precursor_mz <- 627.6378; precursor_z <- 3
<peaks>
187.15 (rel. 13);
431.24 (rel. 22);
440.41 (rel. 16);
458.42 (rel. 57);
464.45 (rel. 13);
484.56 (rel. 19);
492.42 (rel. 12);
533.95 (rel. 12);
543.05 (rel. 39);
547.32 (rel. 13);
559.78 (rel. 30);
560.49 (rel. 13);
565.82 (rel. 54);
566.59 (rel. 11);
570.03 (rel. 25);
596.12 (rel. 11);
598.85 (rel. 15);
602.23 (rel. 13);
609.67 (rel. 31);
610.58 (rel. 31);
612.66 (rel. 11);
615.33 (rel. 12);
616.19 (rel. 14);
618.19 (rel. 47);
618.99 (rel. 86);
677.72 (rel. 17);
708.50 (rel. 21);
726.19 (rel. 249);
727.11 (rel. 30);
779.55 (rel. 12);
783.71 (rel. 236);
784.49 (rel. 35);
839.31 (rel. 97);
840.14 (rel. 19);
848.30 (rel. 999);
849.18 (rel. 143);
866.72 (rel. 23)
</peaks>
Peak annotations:
570.03: y10(2+)
783.71: y14(2+)
848.30: y15(2+)
565.82: y15(3+)
431.24: b4
726.19: y13(2+) or b7-17
839.31: y15-18(2+) or y15-17(2+)
Best hit: SVEDPSQAQHQEVAVEK - probable
Modified residues: none | Theoretical neutral mass: 1879.8912 Da | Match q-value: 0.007 | Order taken from the database: S1-V2, P5-Q7, A8-K17

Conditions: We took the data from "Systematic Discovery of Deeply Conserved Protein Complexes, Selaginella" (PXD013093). Sample origin: Selaginella moellendorffii. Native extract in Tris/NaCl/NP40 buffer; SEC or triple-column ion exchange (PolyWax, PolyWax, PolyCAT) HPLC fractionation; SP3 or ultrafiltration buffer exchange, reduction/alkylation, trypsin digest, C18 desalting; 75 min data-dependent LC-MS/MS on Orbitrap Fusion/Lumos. Recorded for this sample: run type: fraction series; material: green tissue; extract: native protein extract, size exclusion chromatography; fraction: SEC fraction 26. Proteins were cut into peptides with trypsin. Acquired on Orbitrap Fusion Lumos. Fragment masses are of low resolution, good to about 0.5 m/z.